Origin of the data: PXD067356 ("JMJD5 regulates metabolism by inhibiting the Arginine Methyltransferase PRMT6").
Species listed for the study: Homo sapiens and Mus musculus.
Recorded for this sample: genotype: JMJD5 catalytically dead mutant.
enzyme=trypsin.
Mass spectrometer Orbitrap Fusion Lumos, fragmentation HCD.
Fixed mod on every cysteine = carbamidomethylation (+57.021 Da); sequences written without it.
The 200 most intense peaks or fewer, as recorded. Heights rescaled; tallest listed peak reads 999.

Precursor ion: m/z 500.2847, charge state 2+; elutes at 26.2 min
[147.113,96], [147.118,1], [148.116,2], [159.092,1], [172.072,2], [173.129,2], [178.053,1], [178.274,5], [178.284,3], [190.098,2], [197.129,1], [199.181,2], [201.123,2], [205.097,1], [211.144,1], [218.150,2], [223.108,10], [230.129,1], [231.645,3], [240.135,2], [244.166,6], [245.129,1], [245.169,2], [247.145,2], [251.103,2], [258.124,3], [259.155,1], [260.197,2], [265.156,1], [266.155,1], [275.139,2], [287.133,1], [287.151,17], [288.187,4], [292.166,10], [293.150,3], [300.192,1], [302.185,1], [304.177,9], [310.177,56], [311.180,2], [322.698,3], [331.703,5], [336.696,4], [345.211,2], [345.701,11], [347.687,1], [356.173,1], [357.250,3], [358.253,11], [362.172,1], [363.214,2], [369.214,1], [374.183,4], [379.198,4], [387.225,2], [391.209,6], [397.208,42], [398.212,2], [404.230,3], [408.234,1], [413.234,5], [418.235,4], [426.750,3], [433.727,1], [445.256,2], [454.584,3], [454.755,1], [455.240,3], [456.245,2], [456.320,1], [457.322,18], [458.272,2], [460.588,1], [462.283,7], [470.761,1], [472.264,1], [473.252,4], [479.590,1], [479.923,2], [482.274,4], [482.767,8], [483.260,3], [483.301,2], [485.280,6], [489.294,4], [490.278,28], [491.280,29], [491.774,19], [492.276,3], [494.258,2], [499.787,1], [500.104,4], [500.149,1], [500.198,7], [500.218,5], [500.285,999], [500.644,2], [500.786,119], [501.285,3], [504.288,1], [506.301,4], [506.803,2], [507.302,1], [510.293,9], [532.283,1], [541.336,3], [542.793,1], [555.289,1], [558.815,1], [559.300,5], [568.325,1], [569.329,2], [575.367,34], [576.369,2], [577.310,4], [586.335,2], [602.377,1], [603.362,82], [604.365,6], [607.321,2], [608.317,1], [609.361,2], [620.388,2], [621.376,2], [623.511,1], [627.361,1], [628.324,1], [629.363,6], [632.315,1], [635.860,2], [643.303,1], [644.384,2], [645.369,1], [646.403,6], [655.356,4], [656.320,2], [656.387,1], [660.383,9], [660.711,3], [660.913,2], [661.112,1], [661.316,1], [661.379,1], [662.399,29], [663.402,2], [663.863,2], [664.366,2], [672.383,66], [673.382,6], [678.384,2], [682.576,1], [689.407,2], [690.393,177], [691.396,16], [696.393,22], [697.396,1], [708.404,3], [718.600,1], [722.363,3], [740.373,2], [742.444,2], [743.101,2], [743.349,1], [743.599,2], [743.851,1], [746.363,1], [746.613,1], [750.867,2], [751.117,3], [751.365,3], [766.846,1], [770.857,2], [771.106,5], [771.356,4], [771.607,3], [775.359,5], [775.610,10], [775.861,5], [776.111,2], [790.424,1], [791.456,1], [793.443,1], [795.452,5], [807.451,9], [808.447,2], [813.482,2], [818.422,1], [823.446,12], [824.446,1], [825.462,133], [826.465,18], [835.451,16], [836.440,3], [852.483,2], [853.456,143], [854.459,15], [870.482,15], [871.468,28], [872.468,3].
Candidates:
1. FRSVISYK - 99%
Formula: C47H74N12O12 | Monoisotopic mass: 998.5549 Da | Bonds covered: 7 of 7 | Protein: ATP synthase F(1) complex subunit gamma, mitochondrial (ATP5F1C, P36542) | Observed mass: 998.555 Da | Order not fixed by the main ion series: none
Fragment ions: 147.113: y1+; 148.116: y1+ iso1; 173.129: internal IS-CO; 201.123: internal IS; 223.108: internal SY-CO; 251.103: internal SY; 287.151: b2-NH3+; 292.166: y2-H2O+; 293.150: y2-NH3+; 300.192: internal SVI; 302.185: b5++; 304.177: b2+; 310.177: y2+; 311.180: y2+ iso1; 336.696: b6-H2O++; 345.701: b6++; 363.214: a3+; 374.183: b3-NH3+; 379.198: y3-H2O+; 387.225: internal SVIS; 391.209: b3+; 397.208: y3+; 398.212: y3+ iso1; 418.235: y7-NH3++; 426.750: y7++; 462.283: a4+; 472.264: b4-H2O+; 473.252: b4-NH3+; 490.278: b4+; 491.280: prec-H2O++; 491.774: prec-NH3++; 492.276: prec-NH3++ iso1; 500.285: prec++; 500.786: prec++ iso1; 501.285: prec++ iso2; 510.293: y4+; 575.367: a5+; 576.369: a5+ iso1; 586.335: b5-NH3+; 603.362: b5+; 604.365: b5+ iso1; 609.361: y5+; 662.399: a6+; 663.402: a6+ iso1; 672.383: b6-H2O+; 673.382: b6-H2O+ iso1; 678.384: y6-H2O+; 690.393: b6+; 691.396: b6+ iso1; 696.393: y6+; 697.396: y6+ iso1; 825.462: a7+; 826.465: a7+ iso1; 835.451: b7-H2O+; 853.456: b7+; 854.459: b7+ iso1